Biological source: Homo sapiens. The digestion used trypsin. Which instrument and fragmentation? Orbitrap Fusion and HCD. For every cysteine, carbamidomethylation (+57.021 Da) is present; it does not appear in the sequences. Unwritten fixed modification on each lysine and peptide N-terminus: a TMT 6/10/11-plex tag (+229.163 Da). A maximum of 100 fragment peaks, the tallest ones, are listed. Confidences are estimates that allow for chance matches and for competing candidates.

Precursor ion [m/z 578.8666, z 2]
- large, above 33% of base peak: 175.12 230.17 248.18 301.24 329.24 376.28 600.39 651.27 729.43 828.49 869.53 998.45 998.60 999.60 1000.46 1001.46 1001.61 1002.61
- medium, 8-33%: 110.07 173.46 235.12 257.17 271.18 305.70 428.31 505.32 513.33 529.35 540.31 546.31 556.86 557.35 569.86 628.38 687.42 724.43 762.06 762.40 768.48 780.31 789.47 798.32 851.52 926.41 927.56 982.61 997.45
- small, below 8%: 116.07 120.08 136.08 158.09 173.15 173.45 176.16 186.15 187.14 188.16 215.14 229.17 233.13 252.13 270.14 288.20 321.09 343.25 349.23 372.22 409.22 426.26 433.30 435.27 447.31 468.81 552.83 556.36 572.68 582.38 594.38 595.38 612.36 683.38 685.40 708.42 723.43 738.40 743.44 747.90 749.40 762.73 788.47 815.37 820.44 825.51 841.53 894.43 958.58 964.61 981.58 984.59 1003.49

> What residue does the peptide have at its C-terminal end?
Arginine, symbol R.

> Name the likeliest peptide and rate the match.
  VVTAPATIR, 99%

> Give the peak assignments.
158.09: y1-NH3, 175.12: y1, 230.17: cleaved tag, 252.13: internal TAP-H2O, 270.14: internal TAP, 271.18: y2-NH3, 288.20: y2, 301.24: a1, 329.24: b1, 372.22: y3-NH3, 428.31: b2, 529.35: b3, 540.31: y5-NH3, 569.86: precursor-H2O²⁺, 582.38: b4-H2O, 600.39: b4, 628.38: y6, 729.43: y7, 768.48: b6, 828.49: y8, 841.53: a7, 851.52: b7-H2O, 869.53: b7, 964.61: b8-H2O, 982.61: b8

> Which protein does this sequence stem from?
Matrix-remodeling-associated protein 5 (MXRA5, Q9NR99), residues 2341 to 2349.

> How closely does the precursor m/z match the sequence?
With a calculated m/z of 578.8662, the error comes to +0.7 ppm.

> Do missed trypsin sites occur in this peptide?
The peptide contains none.